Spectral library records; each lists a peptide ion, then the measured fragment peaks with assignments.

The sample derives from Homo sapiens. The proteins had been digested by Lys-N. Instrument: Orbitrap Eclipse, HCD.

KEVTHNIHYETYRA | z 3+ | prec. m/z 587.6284
pico m/z 129.102, int. 999
pico m/z 146.258, int. 82
pico m/z 182.448, int. 101
pico m/z 210.070, int. 72
pico m/z 229.012, int. 118
pico m/z 229.038, int. 269
pico m/z 240.135, int. 104 "b2-18"
pico m/z 267.088, int. 82
pico m/z 353.160, int. 81
pico m/z 433.713, int. 88
pico m/z 457.748, int. 106
pico m/z 470.220, int. 224 "y7^2+"
pico m/z 510.261, int. 127 "y4"
pico m/z 524.279, int. 99
pico m/z 558.287, int. 106
pico m/z 569.293, int. 116
pico m/z 578.801, int. 109
pico m/z 581.954, int. 185 "precursor-17^3+"
pico m/z 582.287, int. 224 "precursor-17^3+ isotope"
pico m/z 639.317, int. 223 "y5"
pico m/z 652.312, int. 146 "y10^2+"
pico m/z 693.359, int. 108
pico m/z 702.840, int. 182 "y11^2+"
pico m/z 715.374, int. 107
pico m/z 752.378, int. 199 "y12^2+"
pico m/z 752.875, int. 200 "y12^2+ isotope"
pico m/z 802.373, int. 538 "y6"
pico m/z 816.890, int. 243 "y13^2+"
pico m/z 817.396, int. 283 "y13^2+ isotope"
pico m/z 939.430, int. 454 "y7"
pico m/z 1052.518, int. 156 "y8"
pico m/z 1166.558, int. 165 "y9"
Match probability: 99%